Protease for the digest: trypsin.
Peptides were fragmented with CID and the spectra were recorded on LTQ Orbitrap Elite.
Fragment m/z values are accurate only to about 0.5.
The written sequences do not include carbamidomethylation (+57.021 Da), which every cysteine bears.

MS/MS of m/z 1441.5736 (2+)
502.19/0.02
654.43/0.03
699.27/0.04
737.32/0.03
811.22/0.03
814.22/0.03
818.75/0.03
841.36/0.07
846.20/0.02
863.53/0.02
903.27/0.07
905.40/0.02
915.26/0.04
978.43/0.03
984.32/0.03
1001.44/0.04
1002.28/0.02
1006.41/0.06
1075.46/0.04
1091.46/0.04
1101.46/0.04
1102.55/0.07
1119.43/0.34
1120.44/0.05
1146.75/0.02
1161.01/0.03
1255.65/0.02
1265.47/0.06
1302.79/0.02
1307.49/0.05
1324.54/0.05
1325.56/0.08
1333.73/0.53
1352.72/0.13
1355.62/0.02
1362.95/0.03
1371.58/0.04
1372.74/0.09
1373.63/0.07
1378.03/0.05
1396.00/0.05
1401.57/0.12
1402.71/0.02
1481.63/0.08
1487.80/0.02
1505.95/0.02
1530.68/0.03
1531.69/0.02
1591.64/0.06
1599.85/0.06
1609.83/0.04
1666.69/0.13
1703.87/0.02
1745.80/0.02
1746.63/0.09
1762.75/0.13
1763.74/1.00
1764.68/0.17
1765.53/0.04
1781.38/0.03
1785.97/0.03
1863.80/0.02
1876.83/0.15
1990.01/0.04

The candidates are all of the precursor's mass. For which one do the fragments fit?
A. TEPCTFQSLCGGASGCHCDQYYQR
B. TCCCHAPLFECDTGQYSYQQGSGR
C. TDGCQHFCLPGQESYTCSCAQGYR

C fits best.

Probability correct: 99%
Matched peaks: 841.36 = y7, 1001.44 = y8, 1265.47 = y10, 1352.72 = y11, 1481.63 = y12, 1666.69 = y14, 1763.74 = y15, 1876.83 = y16, 1161.01 = y19^2+, 1333.73 = y22^2+, 699.27 = b6, 846.20 = b7, 1006.41 = b8, 1119.43 = b9, 1401.57 = b12, 1530.68 = b13, 737.32 = y6-17, 984.32 = y8-17, 1591.64 = y13-18, 1745.80 = y15-18, 1746.63 = y15-17, 1101.46 = b9-18, 1255.65 = b11-18, 1762.75 = b15-18, 1863.80 = b16-18, 978.43 = a8, 1091.46 = a9, 1002.28 = y8 iso1, 1120.44 = b9 iso1, 1402.71 = b12 iso1, 1531.69 = b13 iso1, 1764.68 = y15 iso1